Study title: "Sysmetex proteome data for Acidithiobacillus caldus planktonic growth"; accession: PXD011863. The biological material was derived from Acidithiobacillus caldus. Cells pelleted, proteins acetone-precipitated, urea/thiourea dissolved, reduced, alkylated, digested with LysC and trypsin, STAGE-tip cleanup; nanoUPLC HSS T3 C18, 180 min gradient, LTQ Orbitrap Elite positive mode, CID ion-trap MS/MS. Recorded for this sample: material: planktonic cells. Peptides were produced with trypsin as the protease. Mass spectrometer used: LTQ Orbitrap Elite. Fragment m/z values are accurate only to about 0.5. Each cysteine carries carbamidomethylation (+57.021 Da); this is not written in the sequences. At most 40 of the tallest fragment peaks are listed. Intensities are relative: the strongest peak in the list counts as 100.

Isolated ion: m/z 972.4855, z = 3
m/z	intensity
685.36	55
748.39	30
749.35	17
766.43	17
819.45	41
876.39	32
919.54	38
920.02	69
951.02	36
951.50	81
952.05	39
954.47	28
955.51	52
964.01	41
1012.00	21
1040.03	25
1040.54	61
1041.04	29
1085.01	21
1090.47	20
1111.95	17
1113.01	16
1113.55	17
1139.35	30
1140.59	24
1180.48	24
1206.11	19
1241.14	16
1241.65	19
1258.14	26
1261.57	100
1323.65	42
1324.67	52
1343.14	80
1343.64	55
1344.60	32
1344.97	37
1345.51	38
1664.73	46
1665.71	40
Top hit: FDTAAMSLGALSPEAHEALAIAMNTIGGR
ID confidence: highly likely, 90%
Chemical formula: C125H203N35O41S2
Backbone bonds with an ion: 7 of 28
Order taken from the database: F1-A4, M6-G9, A10-L11, S12-I21, M23-G27, G28-R29
Marked peaks:
748.39: y7+
749.35: y7+ iso1
819.45: y8+
876.39: y17++ or b9-H2O+
919.54: y18++
1012.00: y20++
1040.03: y21++ or b21-H2O++
1085.01: b22++
1206.11: y24++
1241.14: y25++
1343.14: b27++